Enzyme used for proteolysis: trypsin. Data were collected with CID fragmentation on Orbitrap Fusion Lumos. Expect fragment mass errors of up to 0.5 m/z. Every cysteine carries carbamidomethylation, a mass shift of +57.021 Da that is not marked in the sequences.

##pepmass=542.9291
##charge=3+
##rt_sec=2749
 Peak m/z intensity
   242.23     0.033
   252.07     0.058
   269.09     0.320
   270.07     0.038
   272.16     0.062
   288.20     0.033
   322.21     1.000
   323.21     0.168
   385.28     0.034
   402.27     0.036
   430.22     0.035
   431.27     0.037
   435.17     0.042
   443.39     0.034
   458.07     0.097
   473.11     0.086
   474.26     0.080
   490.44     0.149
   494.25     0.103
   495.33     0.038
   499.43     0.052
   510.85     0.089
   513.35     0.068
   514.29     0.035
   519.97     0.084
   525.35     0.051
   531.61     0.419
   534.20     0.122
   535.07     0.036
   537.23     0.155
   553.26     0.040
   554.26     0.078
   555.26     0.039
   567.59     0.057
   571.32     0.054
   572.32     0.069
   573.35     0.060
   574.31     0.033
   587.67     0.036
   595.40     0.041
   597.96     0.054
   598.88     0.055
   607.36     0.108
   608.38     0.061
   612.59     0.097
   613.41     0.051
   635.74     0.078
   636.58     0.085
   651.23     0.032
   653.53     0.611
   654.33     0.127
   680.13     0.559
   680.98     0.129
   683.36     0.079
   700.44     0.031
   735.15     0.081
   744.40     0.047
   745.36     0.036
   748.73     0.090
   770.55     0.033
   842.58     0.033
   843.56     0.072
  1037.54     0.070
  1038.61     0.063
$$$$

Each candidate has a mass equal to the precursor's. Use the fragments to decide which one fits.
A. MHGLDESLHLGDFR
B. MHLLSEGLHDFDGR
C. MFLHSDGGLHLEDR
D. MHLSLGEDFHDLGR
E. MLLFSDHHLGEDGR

Answer: A

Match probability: 99%
Fragment ions:
* 322.21 = y2
* 494.25 = y4
* 607.36 = y5
* 744.40 = y6
* 473.11 = y8++
* 680.13 = y12++
* 748.73 = y13++
* 269.09 = b2
* 554.26 = b5
* 683.36 = b6
* 510.85 = b9++
* 653.53 = b12++
* 495.33 = y4 M+1
* 555.26 = b5 M+1